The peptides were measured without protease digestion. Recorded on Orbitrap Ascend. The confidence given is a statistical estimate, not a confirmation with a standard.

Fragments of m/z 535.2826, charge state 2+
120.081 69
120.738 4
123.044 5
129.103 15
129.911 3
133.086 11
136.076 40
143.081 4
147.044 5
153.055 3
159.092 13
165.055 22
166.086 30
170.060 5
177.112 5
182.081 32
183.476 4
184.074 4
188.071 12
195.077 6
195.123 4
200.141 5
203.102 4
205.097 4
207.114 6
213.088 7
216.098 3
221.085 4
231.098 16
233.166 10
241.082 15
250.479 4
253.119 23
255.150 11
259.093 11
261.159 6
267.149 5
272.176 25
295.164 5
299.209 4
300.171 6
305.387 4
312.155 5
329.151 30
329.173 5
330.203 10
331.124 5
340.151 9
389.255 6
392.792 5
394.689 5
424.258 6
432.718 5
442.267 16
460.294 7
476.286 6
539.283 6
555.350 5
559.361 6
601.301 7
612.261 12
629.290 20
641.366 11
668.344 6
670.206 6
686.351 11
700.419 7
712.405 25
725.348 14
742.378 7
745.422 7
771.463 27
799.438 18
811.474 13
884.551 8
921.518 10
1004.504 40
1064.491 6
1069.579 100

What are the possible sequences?
* EEVAKFLSF | near certain

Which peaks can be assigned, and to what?
166.086 → y1
253.119 → y2
641.366 → y5
712.405 → y6
811.474 → y7
259.093 → b2
241.082 → b2-H2O
340.151 → b3-H2O
539.283 → b5-H2O
686.351 → b6-H2O
799.438 → b7-H2O
231.098 → a2
299.209 → internal-VAK
389.255 → internal-KFL
460.294 → internal-AKFL
476.286 → internal-KFLS
120.081 → imm F